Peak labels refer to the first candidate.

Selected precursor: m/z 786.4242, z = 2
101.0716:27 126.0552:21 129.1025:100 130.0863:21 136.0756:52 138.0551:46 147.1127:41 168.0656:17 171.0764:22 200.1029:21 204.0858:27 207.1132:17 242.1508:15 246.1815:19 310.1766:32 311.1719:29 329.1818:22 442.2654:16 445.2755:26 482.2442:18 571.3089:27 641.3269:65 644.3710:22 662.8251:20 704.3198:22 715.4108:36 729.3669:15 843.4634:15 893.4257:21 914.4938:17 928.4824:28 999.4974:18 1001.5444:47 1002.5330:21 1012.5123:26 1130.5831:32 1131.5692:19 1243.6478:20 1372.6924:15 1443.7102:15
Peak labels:
147.11,y1 +K
246.18,y2 +V
445.28,y4 +AQ
644.37,y6 +AQ
715.41,y7 +A
843.46,y8 +Q
914.49,y9 +A
1001.54,y10 +S
1130.58,y11 +E
1243.65,y12 +L
1372.69,y13 +E
329.18,b3 +KAE
442.27,b4 +L
571.31,b5 +E
729.37,b7 +SA
928.48,b9 +QA
999.50,b10 +A
129.10,y1-H2O
130.09,y1-NH3
311.17,b3-H2O
641.33,b6-NH3
200.10,AQ internal
101.07,immonium Q
Top hit: KAELESAQAAQAQVK (0.99)
PTMs: none | Monoisotopic mass: 1570.8315 Da | Precursor error: +1.5 ppm | Cleavages seen: 12 of 14 | Observed mass: 1570.834 Da

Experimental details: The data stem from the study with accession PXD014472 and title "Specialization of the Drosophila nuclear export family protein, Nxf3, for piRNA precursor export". Sample: Drosophila melanogaster. Sample details: strain: w1118; material: ovary; genotype: wild type (control); time: 3-5 days old; treatment: Nxf3 immunoprecipitation; extract: anti-Nxf3 immunoprecipitate, on-bead trypsin digest. Digestion of the proteins employed trypsin. Instrument: Q Exactive HF (fragmentation by HCD).